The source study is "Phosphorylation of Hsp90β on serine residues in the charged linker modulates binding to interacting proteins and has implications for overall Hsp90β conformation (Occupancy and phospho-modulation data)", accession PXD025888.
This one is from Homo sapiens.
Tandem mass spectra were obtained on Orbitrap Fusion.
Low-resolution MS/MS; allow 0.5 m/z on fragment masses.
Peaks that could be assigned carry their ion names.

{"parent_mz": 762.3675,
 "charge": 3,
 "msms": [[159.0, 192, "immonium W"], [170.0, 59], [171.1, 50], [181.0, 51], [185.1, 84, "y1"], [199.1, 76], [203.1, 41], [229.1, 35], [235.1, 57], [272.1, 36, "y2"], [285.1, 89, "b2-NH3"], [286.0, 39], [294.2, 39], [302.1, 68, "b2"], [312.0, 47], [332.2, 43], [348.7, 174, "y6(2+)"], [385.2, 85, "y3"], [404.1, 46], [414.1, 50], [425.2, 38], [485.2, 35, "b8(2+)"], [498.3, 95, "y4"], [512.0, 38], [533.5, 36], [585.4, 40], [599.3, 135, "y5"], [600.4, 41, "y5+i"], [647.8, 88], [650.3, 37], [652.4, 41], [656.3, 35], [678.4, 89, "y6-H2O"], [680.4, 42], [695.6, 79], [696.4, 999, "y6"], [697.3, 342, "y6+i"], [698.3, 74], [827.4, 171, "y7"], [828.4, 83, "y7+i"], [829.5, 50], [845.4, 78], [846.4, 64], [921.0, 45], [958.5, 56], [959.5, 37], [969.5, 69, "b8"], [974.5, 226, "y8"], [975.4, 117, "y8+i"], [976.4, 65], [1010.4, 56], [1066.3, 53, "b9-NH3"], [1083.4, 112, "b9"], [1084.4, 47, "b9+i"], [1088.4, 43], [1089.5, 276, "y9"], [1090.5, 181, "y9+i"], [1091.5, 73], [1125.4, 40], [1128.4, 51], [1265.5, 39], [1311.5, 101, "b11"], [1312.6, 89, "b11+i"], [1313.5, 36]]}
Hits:
1. WDETK[Label:13C(6)15N(2)]GEDNIDFMPTILSR[Label:13C(6)15N(4)]: high, 99%
Formula: C87[13C]12H151N19[15N]6O34S; Calculated mass: 2284.0801 Da; Precursor mass error: +0.3 ppm; Cleavages seen: 12 of 18; Protein match: DNA replication licensing factor MCM5 (MCM5, P33992); Position in protein: 495-513; Precursor neutral mass: 2284.081 Da; Stretches of unproven order: W1-D2, E3-D8